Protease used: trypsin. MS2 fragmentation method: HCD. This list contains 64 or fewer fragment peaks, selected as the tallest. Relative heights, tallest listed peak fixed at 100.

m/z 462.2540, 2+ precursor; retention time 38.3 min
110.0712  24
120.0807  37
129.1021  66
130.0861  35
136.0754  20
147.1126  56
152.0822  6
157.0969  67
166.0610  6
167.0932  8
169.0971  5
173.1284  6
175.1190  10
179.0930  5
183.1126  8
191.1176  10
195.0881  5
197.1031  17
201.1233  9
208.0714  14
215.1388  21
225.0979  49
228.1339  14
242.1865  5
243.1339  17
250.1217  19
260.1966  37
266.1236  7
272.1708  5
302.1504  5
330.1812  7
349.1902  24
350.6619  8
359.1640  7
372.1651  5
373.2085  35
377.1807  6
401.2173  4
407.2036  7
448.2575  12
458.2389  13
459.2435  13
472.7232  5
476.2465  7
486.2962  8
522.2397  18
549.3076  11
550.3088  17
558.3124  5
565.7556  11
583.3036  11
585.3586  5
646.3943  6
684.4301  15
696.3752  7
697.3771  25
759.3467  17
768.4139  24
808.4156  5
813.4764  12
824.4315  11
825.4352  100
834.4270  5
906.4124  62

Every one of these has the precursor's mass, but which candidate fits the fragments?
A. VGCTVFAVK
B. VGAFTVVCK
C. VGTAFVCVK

Result: B, VGAFTVVCK. The counts of b and y ions that match are 3 for A, 10 for B and 6 for C.

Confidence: very high
What each peak is:
157.0969: b2+
129.1021: a2+
147.1126: y1+
120.0807: imm. F
130.0861: y1-NH3+
349.1902: y3+
250.1217: y2+
228.1339: b3+
458.2389: b5-H2O+
448.2575: y4+
549.3076: y5+
824.4315: y8+
696.3752: y6+
476.2465: b5+
377.1807: GAFT internal
302.1504: VVC internal